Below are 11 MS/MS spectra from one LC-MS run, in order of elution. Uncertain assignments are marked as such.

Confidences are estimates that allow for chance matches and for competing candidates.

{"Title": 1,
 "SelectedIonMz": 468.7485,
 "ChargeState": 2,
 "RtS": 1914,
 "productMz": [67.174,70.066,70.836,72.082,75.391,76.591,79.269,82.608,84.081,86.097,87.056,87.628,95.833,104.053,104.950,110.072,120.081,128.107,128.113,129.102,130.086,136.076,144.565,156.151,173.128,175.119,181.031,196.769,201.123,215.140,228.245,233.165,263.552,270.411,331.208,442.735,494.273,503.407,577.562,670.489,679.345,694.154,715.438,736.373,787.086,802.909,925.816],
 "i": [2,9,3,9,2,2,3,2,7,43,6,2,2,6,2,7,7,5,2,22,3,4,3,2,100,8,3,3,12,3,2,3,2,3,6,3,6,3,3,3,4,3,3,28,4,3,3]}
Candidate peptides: {"SLGGQYGVR": "confident, 99%"}
Ion assignments:
72.082  V immonium
86.097  L/I immonium
136.076  Y immonium
173.128  a2+
175.119  y1+
201.123  b2+
331.208  y3+
494.273  y4+
679.345  y6+
736.373  y7+

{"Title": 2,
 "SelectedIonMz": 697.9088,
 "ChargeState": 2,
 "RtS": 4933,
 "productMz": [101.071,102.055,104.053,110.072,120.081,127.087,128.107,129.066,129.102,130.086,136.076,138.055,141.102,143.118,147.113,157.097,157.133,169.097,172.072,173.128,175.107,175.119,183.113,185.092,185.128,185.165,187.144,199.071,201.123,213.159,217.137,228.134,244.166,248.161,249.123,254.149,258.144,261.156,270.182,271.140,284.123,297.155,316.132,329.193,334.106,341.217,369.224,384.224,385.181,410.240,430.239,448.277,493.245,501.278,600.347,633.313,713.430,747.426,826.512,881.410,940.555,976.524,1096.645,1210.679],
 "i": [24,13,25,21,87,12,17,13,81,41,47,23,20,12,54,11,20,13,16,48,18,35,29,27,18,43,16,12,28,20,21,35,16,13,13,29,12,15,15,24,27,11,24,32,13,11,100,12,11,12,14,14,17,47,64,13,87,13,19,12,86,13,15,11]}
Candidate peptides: {"LANGVNILVATPGR": "confident, 99%"}
Ion assignments:
157.133  a2+
175.119  y1+
185.128  b2+
271.140  NGV internal
329.193  y3+
341.217  NIL internal
384.224  GVNI internal
385.181  NGVN internal
430.239  y4+
501.278  y5+
600.347  y6+
713.430  y7+
826.512  y8+
940.555  y9+
1096.645  y11+
1210.679  y12+

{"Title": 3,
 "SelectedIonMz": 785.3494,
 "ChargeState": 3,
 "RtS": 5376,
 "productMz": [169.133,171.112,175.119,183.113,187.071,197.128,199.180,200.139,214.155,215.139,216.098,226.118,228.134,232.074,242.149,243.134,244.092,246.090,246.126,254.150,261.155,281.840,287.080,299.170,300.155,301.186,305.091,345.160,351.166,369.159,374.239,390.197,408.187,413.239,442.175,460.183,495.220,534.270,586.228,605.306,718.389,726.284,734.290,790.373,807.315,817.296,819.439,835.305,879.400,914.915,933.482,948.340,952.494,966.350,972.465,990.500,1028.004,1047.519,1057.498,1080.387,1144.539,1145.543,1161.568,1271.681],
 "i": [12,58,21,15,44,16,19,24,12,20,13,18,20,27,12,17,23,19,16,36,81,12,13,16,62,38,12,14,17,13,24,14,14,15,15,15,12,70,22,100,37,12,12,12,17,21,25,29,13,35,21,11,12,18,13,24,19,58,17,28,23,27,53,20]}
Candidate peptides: {"EGIC[Carbamidomethyl]GSC[Carbamidomethyl]AMNINGGNTLAC[Carbamidomethyl]LNK": "confident, 99%"}
Ion assignments:
171.112  GI internal
187.071  b2+
197.128  TL-H2O internal
200.139  NI-CO internal
215.139  TL internal
216.098  NT internal
228.134  NI internal
232.074  C[Carbamidomethyl]A internal
246.090  MN internal
261.155  y2+
287.080  C[Carbamidomethyl]GS-H2O internal
300.155  b3+
305.091  C[Carbamidomethyl]GS internal
345.160  LAC[Carbamidomethyl] internal
374.239  y3+
442.175  b4-H2O+
460.183  b4+
534.270  y4+
586.228  b6-H2O+
605.306  y5+
718.389  y6+
807.315  a8+
817.296  b8-H2O+
819.439  y7+
835.305  b8+
933.482  y8+
948.340  b9-H2O+
966.350  b9+
990.500  y9+
1047.519  y10+
1080.387  b10+
1144.539  y11-NH3+
1145.543  y11-NH3+ M+1
1161.568  y11+

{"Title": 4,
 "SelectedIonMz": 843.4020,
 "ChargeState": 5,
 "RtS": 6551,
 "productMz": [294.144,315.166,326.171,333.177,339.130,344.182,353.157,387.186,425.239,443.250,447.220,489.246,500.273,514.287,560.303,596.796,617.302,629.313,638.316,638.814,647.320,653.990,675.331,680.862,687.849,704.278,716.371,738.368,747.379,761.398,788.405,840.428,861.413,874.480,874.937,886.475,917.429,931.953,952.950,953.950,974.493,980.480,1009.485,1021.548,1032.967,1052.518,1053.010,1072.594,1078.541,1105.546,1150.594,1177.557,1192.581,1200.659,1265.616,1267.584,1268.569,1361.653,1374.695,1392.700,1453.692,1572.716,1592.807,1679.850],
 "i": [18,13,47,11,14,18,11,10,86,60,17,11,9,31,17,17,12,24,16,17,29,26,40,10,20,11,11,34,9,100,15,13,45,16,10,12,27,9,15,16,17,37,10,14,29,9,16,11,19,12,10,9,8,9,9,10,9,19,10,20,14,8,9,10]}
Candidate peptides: {"TNHIGHTGFLNTVTVSPDGSLC[Carbamidomethyl]ASGGRDGQAMLWDLNEGK": "probable, 90%"}
Ion assignments:
315.166  y3-H2O+
333.177  y3+
353.157  b3+
447.220  y4+
560.303  y5+
596.796  b11++
638.316  b12-H2O++
638.814  b12-H2O++ M+1
647.320  b12++
675.331  y6+
687.849  b13-H2O++
738.368  b14-H2O++
747.379  b14++
788.405  b15-NH3++
840.428  b16++
861.413  y7+
917.429  y17++
952.950  y18++
974.493  y8+
1009.485  b20-H2O++
1032.967  y19++
1078.541  b10+
1192.581  b11+
1267.584  y24++
1361.653  y12+
1374.695  b13-H2O+
1392.700  b13+
1592.807  b15+
1679.850  b16+

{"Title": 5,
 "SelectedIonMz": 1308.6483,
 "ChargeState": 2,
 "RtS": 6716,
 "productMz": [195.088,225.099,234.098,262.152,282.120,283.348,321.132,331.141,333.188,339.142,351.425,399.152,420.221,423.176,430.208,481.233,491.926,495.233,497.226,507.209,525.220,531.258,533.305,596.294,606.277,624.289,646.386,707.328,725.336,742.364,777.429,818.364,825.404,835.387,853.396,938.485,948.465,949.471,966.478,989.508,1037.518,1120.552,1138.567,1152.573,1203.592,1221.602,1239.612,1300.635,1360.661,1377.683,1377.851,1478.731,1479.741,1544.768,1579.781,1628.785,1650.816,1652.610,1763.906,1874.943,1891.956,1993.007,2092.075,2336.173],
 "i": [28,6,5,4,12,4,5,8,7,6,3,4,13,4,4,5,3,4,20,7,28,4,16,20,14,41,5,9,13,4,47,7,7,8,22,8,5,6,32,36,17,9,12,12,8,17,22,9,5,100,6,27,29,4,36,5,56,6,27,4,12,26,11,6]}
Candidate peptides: {"GHSGWVTQIATTPQYPDMILSASR": "confident, 99%"}
Ion assignments:
195.088  b2+
225.099  HS internal
262.152  y2+
282.120  b3+
321.132  b4-H2O+
331.141  SGW internal
333.188  y3+
339.142  b4+
420.221  y4+
430.208  SGWV internal
497.226  a5+
507.209  b5-H2O+
525.220  b5+
533.305  y5+
596.294  a6+
606.277  b6-H2O+
624.289  b6+
646.386  y6+
707.328  b7-H2O+
725.336  b7+
777.429  y7+
825.404  a8+
835.387  b8-H2O+
853.396  b8+
938.485  a9+
948.465  b9-H2O+
966.478  b9+
989.508  y9+
1037.518  b10+
1120.552  b11-H2O+
1138.567  b11+
1152.573  y10+
1221.602  b23++
1239.612  b12+
1360.661  y12-NH3+
1377.683  y12+
1478.731  y13+
1479.741  y13+ M+1
1579.781  y14+
1650.816  y15+
1763.906  y16+
1874.943  y17-NH3+
1891.956  y17+
1993.007  y18+
2092.075  y19+

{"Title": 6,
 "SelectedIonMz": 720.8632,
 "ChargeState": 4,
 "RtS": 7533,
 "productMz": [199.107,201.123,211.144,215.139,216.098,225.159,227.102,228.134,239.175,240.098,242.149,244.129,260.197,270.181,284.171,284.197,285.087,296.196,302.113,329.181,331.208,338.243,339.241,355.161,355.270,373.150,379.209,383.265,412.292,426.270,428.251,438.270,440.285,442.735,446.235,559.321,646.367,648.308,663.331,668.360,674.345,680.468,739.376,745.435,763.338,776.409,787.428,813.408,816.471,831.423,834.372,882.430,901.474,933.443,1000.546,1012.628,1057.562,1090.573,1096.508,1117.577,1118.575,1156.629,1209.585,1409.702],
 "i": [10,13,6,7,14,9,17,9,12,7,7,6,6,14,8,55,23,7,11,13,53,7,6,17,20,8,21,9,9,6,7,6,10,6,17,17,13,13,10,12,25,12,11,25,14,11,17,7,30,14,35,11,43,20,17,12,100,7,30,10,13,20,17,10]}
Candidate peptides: {"LQHPLGVAWDPEQSLLYVADSYNHK": "confident, 99%"}
Ion assignments:
228.134  GVA internal
242.149  b2+
270.181  LGV internal
284.171  y2+
329.181  QSL internal
355.161  PEQ internal
373.150  AWD internal
379.209  b3+
438.270  PLGVA internal
646.367  b6+
648.308  y5+
663.331  b12-H2O++
668.360  PEQSLL internal
745.435  b7+
763.338  y6+
816.471  b8+
834.372  y7+
882.430  y15++
933.443  y8+
1096.508  y9+
1117.577  b10+
1118.575  b10+ M+1
1209.585  y10+
1409.702  y12+

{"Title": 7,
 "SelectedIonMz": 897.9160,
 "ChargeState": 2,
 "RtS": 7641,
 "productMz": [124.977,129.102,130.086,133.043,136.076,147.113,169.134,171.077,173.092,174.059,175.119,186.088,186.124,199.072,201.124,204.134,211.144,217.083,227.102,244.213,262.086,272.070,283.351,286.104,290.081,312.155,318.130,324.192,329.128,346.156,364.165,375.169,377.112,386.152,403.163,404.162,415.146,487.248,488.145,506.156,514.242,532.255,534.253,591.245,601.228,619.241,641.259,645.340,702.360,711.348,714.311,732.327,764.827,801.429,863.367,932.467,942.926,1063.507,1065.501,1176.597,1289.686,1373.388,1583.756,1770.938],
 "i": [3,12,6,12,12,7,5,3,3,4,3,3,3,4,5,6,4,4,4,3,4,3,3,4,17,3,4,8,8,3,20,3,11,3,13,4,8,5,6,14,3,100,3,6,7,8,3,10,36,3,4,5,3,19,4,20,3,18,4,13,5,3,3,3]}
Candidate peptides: {"SEC[Carbamidomethyl]EILMMVGLPAC[Carbamidomethyl]GK": "confident, 99%"}
Ion assignments:
129.102  y1-H2O+
130.086  y1-NH3+
133.043  C(cam) immonium
147.113  y1+
186.124  y2-H2O+
199.072  b2-H2O+
204.134  y2+
211.144  LP internal
217.083  b2+
262.086  EC[Carbamidomethyl]-CO internal
272.070  EC[Carbamidomethyl]-H2O internal
290.081  EC[Carbamidomethyl] internal
329.128  PAC[Carbamidomethyl] internal
346.156  y3-H2O+
364.165  y3+
377.112  b3+
386.152  PAC[Carbamidomethyl]G internal
403.163  C[Carbamidomethyl]EI internal
488.145  b4-H2O+
506.156  b4+
532.255  y5+
591.245  a5+
601.228  b5-H2O+
619.241  b5+
645.340  y6+
702.360  y7+
714.311  b6-H2O+
732.327  b6+
801.429  y8+
863.367  b7+
932.467  y9+
1063.507  y10+
1176.597  y11+
1289.686  y12+

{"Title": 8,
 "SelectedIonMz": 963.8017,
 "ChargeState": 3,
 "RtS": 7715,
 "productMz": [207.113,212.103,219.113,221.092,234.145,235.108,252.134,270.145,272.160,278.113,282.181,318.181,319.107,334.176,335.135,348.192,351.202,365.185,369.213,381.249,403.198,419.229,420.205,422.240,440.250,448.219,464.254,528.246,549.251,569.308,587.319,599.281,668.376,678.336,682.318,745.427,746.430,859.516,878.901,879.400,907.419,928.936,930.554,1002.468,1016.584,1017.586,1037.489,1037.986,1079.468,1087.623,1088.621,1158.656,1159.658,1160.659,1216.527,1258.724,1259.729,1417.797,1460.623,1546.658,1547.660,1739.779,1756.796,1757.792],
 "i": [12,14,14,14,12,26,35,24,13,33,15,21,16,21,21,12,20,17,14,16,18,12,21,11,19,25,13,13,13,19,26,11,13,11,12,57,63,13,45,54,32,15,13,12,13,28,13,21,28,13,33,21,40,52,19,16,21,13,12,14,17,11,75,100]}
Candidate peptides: {"IGYNPATVAFVPISGWHGDNMLEGSEK": "possible, 50%", "IGYNPATVAFVPISGWHGDNMLEASDK": "possible, 40%"}
Ion assignments, taking the likeliest candidate:
252.134  PAT-H2O internal
270.145  PAT internal
272.160  ATV internal
318.181  VAF internal
334.176  b3+
335.135  GYN internal
369.213  PATV internal
419.229  TVAF internal
420.205  y4+
440.250  PATVA internal
448.219  b4+
528.246  b5-NH3+
549.251  y5+
587.319  PATVAF internal
599.281  b6-NH3+
678.336  PISGWH internal
878.901  y16++
879.400  y16++ M+1
907.419  y8+
1037.489  y19++
1037.986  y19++ M+1
1079.468  y10+
1216.527  y11+
1546.658  y14+
1547.660  y14+ M+1
1739.779  y16-NH3+
1756.796  y16+
1757.792  y16+ M+1

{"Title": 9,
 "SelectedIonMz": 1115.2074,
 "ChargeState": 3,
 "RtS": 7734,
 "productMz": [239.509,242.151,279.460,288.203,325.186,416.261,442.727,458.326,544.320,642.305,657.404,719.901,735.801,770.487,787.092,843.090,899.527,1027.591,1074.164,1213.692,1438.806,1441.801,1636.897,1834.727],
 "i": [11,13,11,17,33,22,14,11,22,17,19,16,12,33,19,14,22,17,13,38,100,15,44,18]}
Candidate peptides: {"LQDGDLGPNTGGMGAYC[Carbamidomethyl]PTPQVSQELLQQIR": "probable, 90%"}
Ion assignments:
242.151  b2+
288.203  y2+
325.186  PQV internal
416.261  y3+
544.320  y4+
642.305  b6+
657.404  y5+
719.901  y12++
770.487  y6+
899.527  y7+
1027.591  y8+
1213.692  y10+
1438.806  y12+
1636.897  y14+

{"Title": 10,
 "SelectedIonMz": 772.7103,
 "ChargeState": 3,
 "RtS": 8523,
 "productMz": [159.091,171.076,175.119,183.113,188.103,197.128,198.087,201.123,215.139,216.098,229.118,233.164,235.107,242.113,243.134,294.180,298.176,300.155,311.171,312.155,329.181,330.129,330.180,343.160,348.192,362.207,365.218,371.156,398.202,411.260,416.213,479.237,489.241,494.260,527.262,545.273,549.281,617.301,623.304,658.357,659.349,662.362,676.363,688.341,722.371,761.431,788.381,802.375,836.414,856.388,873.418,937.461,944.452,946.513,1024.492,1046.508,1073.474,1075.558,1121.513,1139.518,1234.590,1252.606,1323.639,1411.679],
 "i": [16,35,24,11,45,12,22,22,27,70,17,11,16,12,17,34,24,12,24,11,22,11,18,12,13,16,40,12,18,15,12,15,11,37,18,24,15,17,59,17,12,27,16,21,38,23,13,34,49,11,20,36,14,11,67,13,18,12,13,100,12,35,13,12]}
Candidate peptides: {"NTLSFIETSALDSTNVEEAFK": "confident, 99%"}
Ion assignments:
183.113  y3++
188.103  a2+
197.128  TL-H2O internal
198.087  b2-H2O+
201.123  LS internal
215.139  TL internal
216.098  b2+
229.118  LD internal
235.107  SF internal
243.134  IE internal
294.180  y2+
300.155  ALD internal
311.171  b3-H2O+
312.155  y5++
329.181  b3+
330.129  EEA internal
343.160  NVE internal
348.192  y3-NH3+
365.218  y3+
398.202  b4-H2O+
416.213  b4+
494.260  y4+
545.273  b5-H2O+
623.304  y5+
658.357  b6-H2O+
676.363  b6+
722.371  y6+
788.381  b7-NH3+
836.414  y7+
937.461  y8+
1024.492  y9+
1046.508  b10-H2O+
1121.513  y10-H2O+
1139.518  y10+
1234.590  y11-H2O+
1252.606  y11+
1323.639  y12+

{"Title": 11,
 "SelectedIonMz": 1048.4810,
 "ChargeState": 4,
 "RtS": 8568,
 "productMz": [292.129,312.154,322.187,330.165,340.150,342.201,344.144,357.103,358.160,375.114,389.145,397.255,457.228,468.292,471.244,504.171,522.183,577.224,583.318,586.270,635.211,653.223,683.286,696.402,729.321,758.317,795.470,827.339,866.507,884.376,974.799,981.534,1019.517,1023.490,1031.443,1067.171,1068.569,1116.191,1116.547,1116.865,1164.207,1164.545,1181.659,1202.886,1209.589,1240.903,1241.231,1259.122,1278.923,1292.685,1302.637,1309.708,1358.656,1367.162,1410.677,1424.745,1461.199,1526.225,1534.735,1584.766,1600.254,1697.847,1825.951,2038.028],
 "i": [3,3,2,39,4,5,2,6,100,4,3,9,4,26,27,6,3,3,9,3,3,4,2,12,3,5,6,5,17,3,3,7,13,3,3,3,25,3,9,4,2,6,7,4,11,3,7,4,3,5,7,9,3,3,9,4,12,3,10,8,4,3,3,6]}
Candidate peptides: {"[Acetyl]-SDLLDDGSFMFTSESVGEGHPDKIC[Carbamidomethyl]DQISDAVLDAHLK": "confident, 99%"}
Ion assignments:
292.129  GSF internal
322.187  AHL internal
330.165  a3+
340.150  b3-H2O+
342.201  DLL internal
344.144  LDD internal
358.160  b3+
375.114  DDGS internal
397.255  y3+
457.228  DLLD internal
468.292  y4+
471.244  b4+
583.318  y5+
586.270  b5+
683.286  b6-H2O+
696.402  y6+
729.321  PDKIC[Carbamidomethyl]D internal
758.317  b7+
795.470  y7+
827.339  b8-H2O+
866.507  y8+
981.534  y9+
1019.517  y18++
1023.490  y28+++
1067.171  y29+++
1068.569  y10+
1116.191  y30+++
1116.547  y20++
1164.207  y32+++
1164.545  y32+++ M+1
1181.659  y11+
1209.589  y22++
1240.903  y34+++
1241.231  y34+++ M+1
1259.122  y23++
1292.685  y12-NH3+
1302.637  y24++
1309.708  y12+
1358.656  y25-NH3++
1367.162  y25++
1410.677  y26++
1424.745  y13+
1461.199  y27++
1526.225  y28-NH3++
1534.735  y28++
1584.766  y14+
1600.254  y29++
1697.847  y15+
1825.951  y16+
2038.028  y18+

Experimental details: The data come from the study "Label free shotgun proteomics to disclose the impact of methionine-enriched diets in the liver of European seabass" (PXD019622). The sample is from Dicentrarchus labrax. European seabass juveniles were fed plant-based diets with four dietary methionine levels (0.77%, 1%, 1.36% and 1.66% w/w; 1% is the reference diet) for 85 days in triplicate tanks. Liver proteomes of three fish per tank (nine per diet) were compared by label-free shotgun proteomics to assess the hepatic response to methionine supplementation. Recorded for this sample: material: liver; time: 85 days of feeding. Peptides were generated by digestion with trypsin. Measured on Q Exactive.